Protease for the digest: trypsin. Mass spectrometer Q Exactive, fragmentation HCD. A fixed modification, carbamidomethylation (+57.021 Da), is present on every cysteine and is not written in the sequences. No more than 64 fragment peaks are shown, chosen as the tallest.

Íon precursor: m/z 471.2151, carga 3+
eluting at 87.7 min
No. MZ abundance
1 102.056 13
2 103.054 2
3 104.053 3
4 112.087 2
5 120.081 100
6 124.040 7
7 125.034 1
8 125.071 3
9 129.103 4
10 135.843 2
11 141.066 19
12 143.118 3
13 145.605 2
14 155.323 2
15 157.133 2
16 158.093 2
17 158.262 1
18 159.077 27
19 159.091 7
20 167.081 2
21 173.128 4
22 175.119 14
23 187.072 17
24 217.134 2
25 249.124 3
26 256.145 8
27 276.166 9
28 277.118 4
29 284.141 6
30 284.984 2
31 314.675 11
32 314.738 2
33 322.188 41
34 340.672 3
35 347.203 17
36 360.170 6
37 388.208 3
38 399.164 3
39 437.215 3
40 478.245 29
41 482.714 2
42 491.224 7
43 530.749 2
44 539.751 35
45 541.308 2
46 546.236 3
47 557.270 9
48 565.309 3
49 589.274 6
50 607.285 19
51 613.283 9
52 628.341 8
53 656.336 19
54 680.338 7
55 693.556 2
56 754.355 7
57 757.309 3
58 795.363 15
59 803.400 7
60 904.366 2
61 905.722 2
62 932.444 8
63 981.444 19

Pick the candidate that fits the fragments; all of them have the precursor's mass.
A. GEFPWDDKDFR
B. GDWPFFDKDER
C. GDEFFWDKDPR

Answer: A (GEFPWDDKDFR).

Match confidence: 99%
Fragment annotation:
m/z 102.056: immonium E
m/z 112.087: immonium R-17
m/z 120.081: immonium F
m/z 158.093: y1-17
m/z 159.077: a2
m/z 159.091: immonium W
m/z 175.119: y1
m/z 187.072: b2
m/z 249.124: int(EF-28)
m/z 256.145: int(PW-28)
m/z 277.118: int(EF)
m/z 284.141: int(PW)
m/z 322.188: y2
m/z 340.672: y5^2
m/z 360.170: y8^3
m/z 399.164: int(PWD)
m/z 437.215: y3
m/z 482.714: y7-17^2
m/z 491.224: y7^2
m/z 530.749: y8-18^2
m/z 539.751: y8^2
m/z 546.236: int(FPWD)
m/z 565.309: y4
m/z 613.283: y9^2
m/z 680.338: y5
m/z 795.363: y6
m/z 981.444: y7
Likely also present: DGVREVFEMATR/3 at m/z 470.57, with y2 276.166, y3 347.203, y4 478.245, b5 557.270, y5 607.285, b6 656.336, y6 754.355, b7 803.400, b8 932.444